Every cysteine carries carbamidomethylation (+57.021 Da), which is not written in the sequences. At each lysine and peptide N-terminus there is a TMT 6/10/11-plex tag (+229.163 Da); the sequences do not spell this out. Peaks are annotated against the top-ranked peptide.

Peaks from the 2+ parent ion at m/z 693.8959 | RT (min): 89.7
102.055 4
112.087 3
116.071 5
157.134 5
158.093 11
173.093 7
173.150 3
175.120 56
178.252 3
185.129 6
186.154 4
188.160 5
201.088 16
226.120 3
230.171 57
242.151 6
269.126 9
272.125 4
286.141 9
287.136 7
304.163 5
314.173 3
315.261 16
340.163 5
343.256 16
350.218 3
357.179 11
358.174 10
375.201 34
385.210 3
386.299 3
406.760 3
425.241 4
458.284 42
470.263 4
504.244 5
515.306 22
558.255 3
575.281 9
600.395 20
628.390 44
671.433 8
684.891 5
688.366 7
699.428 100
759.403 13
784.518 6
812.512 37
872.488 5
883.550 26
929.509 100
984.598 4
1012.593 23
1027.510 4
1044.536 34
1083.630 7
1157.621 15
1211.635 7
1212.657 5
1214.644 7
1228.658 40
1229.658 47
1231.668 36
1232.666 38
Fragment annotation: 699.428 -> b5; 929.509 -> y9; 230.171 -> whole tag; 175.120 -> y1; 628.390 -> b4; 458.284 -> b2; 812.512 -> b6; 1044.536 -> y10; 375.201 -> y3; 883.550 -> b7; 1012.593 -> b8; 515.306 -> b3; 600.395 -> a4; 201.088 -> internal AE; 315.261 -> a1; 343.256 -> b1; 759.403 -> y7; 158.093 -> y1-NH3; 357.179 -> internal DGLA; 358.174 -> y3-NH3; 575.281 -> y5; 286.141 -> internal DGL; 671.433 -> a5; 287.136 -> y2-NH3; 688.366 -> y6; 173.093 -> internal AE-CO; 1083.630 -> b9; 242.151 -> internal GLA; 784.518 -> a6; 185.129 -> internal LA; 872.488 -> y8; 304.163 -> y2; 684.891 -> precursor-H2O 2+; 157.134 -> internal LA-CO; 504.244 -> y4; 272.125 -> internal AEA; 1027.510 -> y10-NH3; 102.055 -> E immonium; 984.598 -> a8; 558.255 -> y5-NH3; 112.087 -> R-NH3 immonium; 314.173 -> internal IAE; 385.210 -> internal AIAE
Shortlist:
  LDGLAIAEAER | very high
Modifications: only the fixed ones
Elemental formula: C57[13C]4H104N15[15N]O20
Calculated mass: 1385.7717 Da
Mass error: +4.0 ppm
Bonds covered: 10 of 10

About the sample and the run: Sample from Desulfitobacterium hafniense DCB-2. Sample details: strain: DCB-2; material: cells; extract: OFF-Gel peptide fraction; fraction: 01. Cleaved with trypsin. Data were collected with HCD fragmentation on Orbitrap Fusion Lumos.